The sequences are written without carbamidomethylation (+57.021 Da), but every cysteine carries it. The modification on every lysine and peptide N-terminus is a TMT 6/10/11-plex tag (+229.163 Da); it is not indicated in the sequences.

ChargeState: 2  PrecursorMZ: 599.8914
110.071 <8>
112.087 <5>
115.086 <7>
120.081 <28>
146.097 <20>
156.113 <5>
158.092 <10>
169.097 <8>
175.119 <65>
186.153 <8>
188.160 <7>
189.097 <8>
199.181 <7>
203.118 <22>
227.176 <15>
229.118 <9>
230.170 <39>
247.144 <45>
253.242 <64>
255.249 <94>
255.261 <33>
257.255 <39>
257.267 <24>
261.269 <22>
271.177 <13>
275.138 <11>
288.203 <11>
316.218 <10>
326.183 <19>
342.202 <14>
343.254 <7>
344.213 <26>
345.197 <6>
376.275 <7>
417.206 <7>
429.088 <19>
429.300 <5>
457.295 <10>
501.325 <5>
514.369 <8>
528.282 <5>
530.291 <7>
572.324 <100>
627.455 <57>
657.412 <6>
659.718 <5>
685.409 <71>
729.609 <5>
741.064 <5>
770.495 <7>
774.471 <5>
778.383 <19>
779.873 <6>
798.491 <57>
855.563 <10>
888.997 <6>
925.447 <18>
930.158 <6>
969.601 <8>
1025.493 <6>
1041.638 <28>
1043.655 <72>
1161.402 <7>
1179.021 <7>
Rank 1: NIDILIIR
P(correct): 0.99
PTMs: only the fixed ones
Elemental formula: C52[13C]4H100N13[15N]O14
Precursor error: +2.9 ppm
Explained intensity: 41%
Bond coverage: 7 of 7
Protein: Isocitrate dehydrogenase [NAD] subunit, mitochondrial (A0A3Q2DIU5)
Protein's organism: Cyprinodon variegatus
Precursor neutral mass: 1197.768 Da
Residues the ladder does not order: none
Interpreted peaks:
110.071 <8> = unassigned
112.087 <5> = imm(R-NH3)
115.086 <7> = unassigned
120.081 <28> = unassigned
146.097 <20> = unassigned
156.113 <5> = unassigned
158.092 <10> = y1-NH3
169.097 <8> = unassigned
175.119 <65> = y1
186.153 <8> = unassigned
188.160 <7> = unassigned
189.097 <8> = unassigned
199.181 <7> = unassigned
203.118 <22> = unassigned
227.176 <15> = unassigned
229.118 <9> = unassigned
230.170 <39> = whole tag
247.144 <45> = unassigned
253.242 <64> = unassigned
255.249 <94> = unassigned
255.261 <33> = unassigned
257.255 <39> = unassigned
257.267 <24> = unassigned
261.269 <22> = unassigned
271.177 <13> = y2-NH3
275.138 <11> = unassigned
288.203 <11> = y2
316.218 <10> = a1
326.183 <19> = unassigned
342.202 <14> = internal IDI
343.254 <7> = unassigned
344.213 <26> = b1
345.197 <6> = unassigned
376.275 <7> = unassigned
417.206 <7> = unassigned
429.088 <19> = unassigned
429.300 <5> = a2
457.295 <10> = b2
501.325 <5> = unassigned
514.369 <8> = y4
528.282 <5> = unassigned
530.291 <7> = unassigned
572.324 <100> = b3
627.455 <57> = y5
657.412 <6> = a4
659.718 <5> = unassigned
685.409 <71> = b4
729.609 <5> = unassigned
741.064 <5> = unassigned
770.495 <7> = a5
774.471 <5> = unassigned
778.383 <19> = unassigned
779.873 <6> = unassigned
798.491 <57> = b5
855.563 <10> = y7
888.997 <6> = unassigned
925.447 <18> = unassigned
930.158 <6> = unassigned
969.601 <8> = unassigned
1025.493 <6> = unassigned
1041.638 <28> = unassigned
1043.655 <72> = unassigned
1161.402 <7> = unassigned
1179.021 <7> = unassigned

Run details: Species sampled: Cyprinodon variegatus. The digest was prepared with trypsin. Instrument for these spectra: LTQ Orbitrap Elite.